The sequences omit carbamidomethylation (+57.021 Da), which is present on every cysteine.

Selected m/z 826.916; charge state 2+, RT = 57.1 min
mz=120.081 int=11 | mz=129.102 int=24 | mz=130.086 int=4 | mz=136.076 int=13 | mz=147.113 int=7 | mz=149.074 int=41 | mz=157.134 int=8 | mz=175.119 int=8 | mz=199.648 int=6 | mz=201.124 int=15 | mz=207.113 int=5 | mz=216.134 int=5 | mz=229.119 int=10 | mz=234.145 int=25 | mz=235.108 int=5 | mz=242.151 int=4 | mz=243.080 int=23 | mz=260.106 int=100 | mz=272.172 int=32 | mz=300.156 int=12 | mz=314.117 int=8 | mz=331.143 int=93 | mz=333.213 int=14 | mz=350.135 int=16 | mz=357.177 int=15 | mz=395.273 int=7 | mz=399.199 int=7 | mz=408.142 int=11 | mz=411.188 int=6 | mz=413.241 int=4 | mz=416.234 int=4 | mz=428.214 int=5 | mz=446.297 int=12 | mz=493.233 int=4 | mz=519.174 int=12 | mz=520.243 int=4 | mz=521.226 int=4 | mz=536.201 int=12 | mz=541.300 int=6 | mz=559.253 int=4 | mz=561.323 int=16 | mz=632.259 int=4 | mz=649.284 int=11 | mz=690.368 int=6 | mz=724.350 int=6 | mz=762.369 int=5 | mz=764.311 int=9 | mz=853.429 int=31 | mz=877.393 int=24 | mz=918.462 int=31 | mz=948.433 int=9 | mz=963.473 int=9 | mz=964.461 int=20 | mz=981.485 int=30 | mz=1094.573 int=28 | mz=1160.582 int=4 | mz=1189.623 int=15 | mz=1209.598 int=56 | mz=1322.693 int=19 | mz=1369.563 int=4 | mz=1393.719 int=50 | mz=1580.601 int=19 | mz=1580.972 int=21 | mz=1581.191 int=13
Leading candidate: MQAIDIQYEDIVSK
Posterior probability: 99%
Theoretical neutral mass: 1651.8127 Da
Matched intensity: 65%
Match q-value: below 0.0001
Protein match: Putative merlin/moesin/ezrin/radixin (G4VND1)
Species: Schistosoma mansoni
Measured neutral mass: 1651.817 Da
Residues the ladder does not order: M1-Q2
Fragment annotation:
mz=120.081 int=11 [unknown] | mz=129.102 int=24 [y1-H2O] | mz=130.086 int=4 [y1-NH3] | mz=136.076 int=13 [immonium Y] | mz=147.113 int=7 [y1] | mz=149.074 int=41 [unknown] | mz=157.134 int=8 [unknown] | mz=175.119 int=8 [unknown] | mz=199.648 int=6 [unknown] | mz=201.124 int=15 [internal-ID-CO] | mz=207.113 int=5 [unknown] | mz=216.134 int=5 [y2-H2O] | mz=229.119 int=10 [internal-ID] | mz=234.145 int=25 [y2] | mz=235.108 int=5 [unknown] | mz=242.151 int=4 [internal-IQ] | mz=243.080 int=23 [b2-NH3] | mz=260.106 int=100 [b2] | mz=272.172 int=32 [unknown] | mz=300.156 int=12 [internal-AID] | mz=314.117 int=8 [b3-NH3] | mz=331.143 int=93 [b3] | mz=333.213 int=14 [y3] | mz=350.135 int=16 [unknown] | mz=357.177 int=15 [internal-DIQ] | mz=395.273 int=7 [unknown] | mz=399.199 int=7 [unknown] | mz=408.142 int=11 [internal-YED] | mz=411.188 int=6 [unknown] | mz=413.241 int=4 [internal-AIDI] | mz=416.234 int=4 [unknown] | mz=428.214 int=5 [internal-QAID] | mz=446.297 int=12 [y4] | mz=493.233 int=4 [unknown] | mz=519.174 int=12 [unknown] | mz=520.243 int=4 [internal-DIQY] | mz=521.226 int=4 [internal-YEDI] | mz=536.201 int=12 [internal-QYED] | mz=541.300 int=6 [unknown] | mz=559.253 int=4 [b5] | mz=561.323 int=16 [y5] | mz=632.259 int=4 [unknown] | mz=649.284 int=11 [unknown] | mz=690.368 int=6 [y6] | mz=724.350 int=6 [unknown] | mz=762.369 int=5 [unknown] | mz=764.311 int=9 [unknown] | mz=853.429 int=31 [y7] | mz=877.393 int=24 [unknown] | mz=918.462 int=31 [unknown] | mz=948.433 int=9 [unknown] | mz=963.473 int=9 [unknown] | mz=964.461 int=20 [y8-NH3] | mz=981.485 int=30 [y8] | mz=1094.573 int=28 [y9] | mz=1160.582 int=4 [unknown] | mz=1189.623 int=15 [unknown] | mz=1209.598 int=56 [y10] | mz=1322.693 int=19 [y11] | mz=1369.563 int=4 [unknown] | mz=1393.719 int=50 [y12] | mz=1580.601 int=19 [unknown] | mz=1580.972 int=21 [unknown] | mz=1581.191 int=13 [unknown]

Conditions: The biological source of the sample is Schistosoma mansoni. Conditions of this sample: material: esophageal fragment; time: adult, 45 days after mouse infection. The enzyme used for digestion was trypsin.